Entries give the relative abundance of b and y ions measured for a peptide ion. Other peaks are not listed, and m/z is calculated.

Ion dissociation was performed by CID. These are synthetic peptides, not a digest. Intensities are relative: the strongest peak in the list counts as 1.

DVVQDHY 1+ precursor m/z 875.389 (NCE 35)
314.17,0.04 (b(3))
319.14,0.34 (y(2))
434.17,0.22 (y(3))
442.23,0.03 (b(4))
557.26,0.09 (b(5))
562.23,0.18 (y(4))
661.29,0.39 (y(5))
694.32,1.00 (b(6))
760.36,0.44 (y(6))

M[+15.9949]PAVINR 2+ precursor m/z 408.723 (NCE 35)
175.12,0.15 (y(1))
245.10,0.38 (b(2))
251.16,0.01 (y(4)(2+))
289.16,0.35 (y(2))
316.13,0.28 (b(3))
335.21,0.13 (y(6)(2+))
402.25,1.00 (y(3))
415.20,0.12 (b(4))
501.31,0.55 (y(4))
528.29,0.06 (b(5))
572.35,0.68 (y(5))
642.33,0.05 (b(6))
669.40,0.25 (y(6))

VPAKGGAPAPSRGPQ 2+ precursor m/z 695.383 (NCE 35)
244.13,0.01 (y(2))
268.17,0.03 (b(3))
396.26,0.10 (b(4))
453.28,0.03 (b(5))
457.25,0.01 (y(4))
510.30,0.04 (b(6))
544.28,0.01 (y(5))
545.31,0.03 (b(12)(2+))
561.80,0.26 (y(12)(2+))
581.34,0.41 (b(7))
597.32,0.07 (y(13)(2+))
622.35,0.07 (b(14)(2+))
641.34,0.15 (y(6))
645.85,0.26 (y(14)(2+))
678.39,0.12 (b(8))
712.37,0.02 (y(7))
749.43,0.13 (b(9))
809.43,1.00 (y(8))
880.46,0.07 (y(9))
937.48,0.12 (y(10))
994.51,0.54 (y(11))
1089.62,0.02 (b(12))
1122.60,0.02 (y(12))
1146.64,0.02 (b(13))
1193.64,0.05 (y(13))

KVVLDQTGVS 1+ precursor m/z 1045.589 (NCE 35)
440.32,0.04 (b(4))
555.35,0.15 (b(5))
683.41,0.07 (b(6))
719.36,0.02 (y(7))
784.46,0.14 (b(7))
818.43,0.02 (y(8))
841.48,0.12 (b(8))
940.55,1.00 (b(9))

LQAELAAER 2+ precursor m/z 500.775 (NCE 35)
175.12,0.01 (y(1))
242.15,0.34 (b(2))
304.16,0.03 (y(2))
313.19,0.08 (b(3))
375.20,0.10 (y(3))
442.23,0.06 (b(4))
444.23,0.06 (y(8)(2+))
446.24,0.15 (y(4))
555.31,0.05 (b(5))
559.32,0.13 (y(5))
626.35,0.04 (b(6))
688.36,0.17 (y(6))
697.39,0.01 (b(7))
759.40,1.00 (y(7))
826.43,0.01 (b(8))

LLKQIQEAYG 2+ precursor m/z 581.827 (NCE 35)
227.18,0.06 (b(2))
239.10,0.43 (y(2))
310.14,0.05 (y(3))
355.27,0.05 (b(3))
427.26,0.03 (b(7)(2+))
439.18,0.15 (y(4))
462.78,0.29 (b(8)(2+))
468.74,0.01 (y(8)(2+))
483.33,0.06 (b(4))
544.31,1.00 (b(9)(2+))
567.24,0.19 (y(5))
596.41,0.22 (b(5))
680.33,0.03 (y(6))
724.47,0.29 (b(6))
808.38,0.07 (y(7))
853.51,0.15 (b(7))
924.55,0.82 (b(8))
936.48,0.16 (y(8))

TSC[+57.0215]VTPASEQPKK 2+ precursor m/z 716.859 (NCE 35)
349.12,0.06 (b(3))
358.70,0.01 (y(6)(2+))
372.26,0.09 (y(3))
448.19,0.05 (b(4))
493.27,0.01 (y(9)(2+))
500.32,0.04 (y(4))
549.23,0.10 (b(5))
622.82,0.31 (y(11)(2+))
629.36,0.03 (y(5))
643.81,0.01 (b(12)(2+))
646.29,0.01 (b(6))
666.33,0.04 (y(12)(2+))
787.43,0.02 (y(7))
884.48,1.00 (y(8))
933.40,0.04 (b(9))
985.53,0.57 (y(9))
1061.46,0.06 (b(10))
1084.60,0.14 (y(10))
1244.63,0.02 (y(11))
1286.60,0.02 (b(12))

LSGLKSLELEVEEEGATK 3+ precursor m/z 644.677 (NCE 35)
201.12,0.04 (b(2))
248.16,0.11 (y(2))
319.20,0.08 (y(3))
371.23,0.04 (b(4))
376.22,0.27 (y(4))
382.18,0.04 (y(7)(2+))
414.74,0.02 (b(8)(2+))
431.71,0.36 (y(8)(2+))
471.29,0.14 (b(9)(2+))
496.23,0.07 (y(9)(2+))
499.32,0.08 (b(5))
505.26,0.28 (y(5))
535.81,0.98 (b(10)(2+))
552.77,0.16 (y(10)(2+))
585.34,0.67 (b(11)(2+))
586.36,0.41 (b(6))
617.30,0.05 (y(11)(2+))
634.30,0.54 (y(6))
649.86,0.03 (b(12)(2+))
699.44,0.05 (b(7))
714.39,0.31 (b(13)(2+))
763.35,1.00 (y(7))
778.91,0.41 (b(14)(2+))
781.40,0.04 (y(14)(2+))
807.42,0.17 (b(15)(2+))
828.48,0.27 (b(8))
842.94,0.35 (b(16)(2+))
862.42,0.50 (y(8))
866.45,0.21 (y(16)(2+))
893.46,0.33 (b(17)(2+))
909.97,0.06 (y(17)(2+))
941.57,0.20 (b(9))
991.46,0.11 (y(9))
1070.61,0.39 (b(10))
1104.54,0.01 (y(10))
1169.68,0.06 (b(11))

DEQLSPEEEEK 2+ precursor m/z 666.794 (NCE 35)
245.08,0.06 (b(2))
276.16,0.03 (y(2))
332.15,0.01 (y(5)(2+))
373.14,0.29 (b(3))
380.67,0.03 (y(6)(2+))
405.20,0.03 (y(3))
424.19,0.02 (y(7)(2+))
480.73,0.02 (y(8)(2+))
486.22,0.41 (b(4))
534.24,0.05 (y(4))
544.76,0.26 (y(9)(2+))
573.25,0.44 (b(5))
609.28,0.07 (y(10)(2+))
663.28,0.02 (y(5))
670.30,0.36 (b(6))
760.34,0.89 (y(6))
799.35,0.03 (b(7))
847.37,1.00 (y(7))
928.39,0.05 (b(8))
960.45,0.24 (y(8))
1057.43,0.03 (b(9))
1088.51,0.05 (y(9))
1186.47,0.06 (b(10))

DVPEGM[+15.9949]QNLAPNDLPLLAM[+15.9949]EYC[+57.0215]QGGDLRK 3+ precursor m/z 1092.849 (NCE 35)
883.93,0.15 (y(15)(2+))
940.47,0.15 (y(16)(2+))
1000.44,1.00 (b(9))
1055.01,0.15 (y(18)(2+))
1071.48,0.23 (b(10))
1103.54,0.38 (y(19)(2+))
1139.05,0.62 (y(20)(2+))
1195.60,0.15 (y(21)(2+))
1252.62,0.15 (y(22)(2+))
1316.65,0.08 (y(23)(2+))
1418.67,0.15 (y(25)(2+))

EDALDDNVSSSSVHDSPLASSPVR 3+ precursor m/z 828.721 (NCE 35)
316.11,0.02 (b(3))
371.24,0.01 (y(3))
413.74,0.04 (y(8)(2+))
429.20,0.03 (b(4))
458.27,0.04 (y(4))
544.22,0.07 (b(5))
545.30,0.10 (y(5))
583.30,0.10 (y(11)(2+))
616.34,0.09 (y(6))
632.84,0.01 (y(12)(2+))
659.25,0.05 (b(6))
676.35,0.07 (y(13)(2+))
719.87,0.07 (y(14)(2+))
729.43,0.02 (y(7))
763.38,0.16 (y(15)(2+))
773.29,0.02 (b(7))
786.33,0.09 (b(15)(2+))
806.90,0.63 (y(16)(2+))
829.84,0.01 (b(16)(2+))
856.43,0.15 (y(17)(2+))
872.36,0.03 (b(8))
913.51,0.27 (y(9))
934.91,0.03 (b(18)(2+))
959.40,0.02 (b(9))
970.97,0.53 (y(19)(2+))
1028.54,1.00 (y(10))
1046.43,0.04 (b(10))
1057.46,0.01 (b(21)(2+))
1085.02,0.31 (y(21)(2+))
1120.54,0.12 (y(22)(2+))
1178.06,0.04 (y(23)(2+))
1438.73,0.01 (y(14))